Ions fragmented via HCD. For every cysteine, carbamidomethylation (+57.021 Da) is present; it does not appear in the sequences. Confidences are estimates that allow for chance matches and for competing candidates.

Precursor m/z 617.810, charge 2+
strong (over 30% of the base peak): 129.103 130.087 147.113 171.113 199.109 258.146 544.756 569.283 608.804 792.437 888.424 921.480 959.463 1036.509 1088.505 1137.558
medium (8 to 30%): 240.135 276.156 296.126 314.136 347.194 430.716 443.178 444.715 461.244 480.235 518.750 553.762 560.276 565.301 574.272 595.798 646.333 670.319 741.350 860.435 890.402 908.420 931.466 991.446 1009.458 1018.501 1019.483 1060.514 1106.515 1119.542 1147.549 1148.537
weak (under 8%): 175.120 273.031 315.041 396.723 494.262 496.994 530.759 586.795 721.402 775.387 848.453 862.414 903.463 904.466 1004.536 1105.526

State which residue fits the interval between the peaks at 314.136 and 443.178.
Observed difference: 129.042. Matching residue: glutamate (E). Residue mass: 129.043.

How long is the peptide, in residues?
It has 11 residues.

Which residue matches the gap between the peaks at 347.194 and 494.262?
Observed difference: 147.068. Matching residue: phenylalanine (F). Residue mass: 147.068.

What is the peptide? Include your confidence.
PTDEARAFAEK
ID confidence: 99%
Could also be: none found

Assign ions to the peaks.
147.113  y1 +K
276.156  y2 +E
347.194  y3 +A
494.262  y4 +F
565.301  y5 +A
721.402  y6 +R
792.437  y7 +A
396.723  y7^2
921.480  y8 +E
461.244  y8^2
1036.509  y9 +D
1137.558  y10 +T
569.283  y10^2
199.109  b2 +PT
314.136  b3 +D
443.178  b4 +E
670.319  b6 +AR
741.350  b7 +A
888.424  b8 +F
444.715  b8^2
959.463  b9 +A
480.235  b9^2
1088.505  b10 +E
544.756  b10^2
129.103  y1-18
130.087  y1-17
258.146  y2-18
903.463  y8-18
1018.501  y9-18
1019.483  y9-17
1119.542  y10-18
560.276  y10-18^2
296.126  b3-18
171.113  a2
860.435  a8
931.466  a9
1060.514  a10
608.804  prec-18^2
904.466  y8-18+i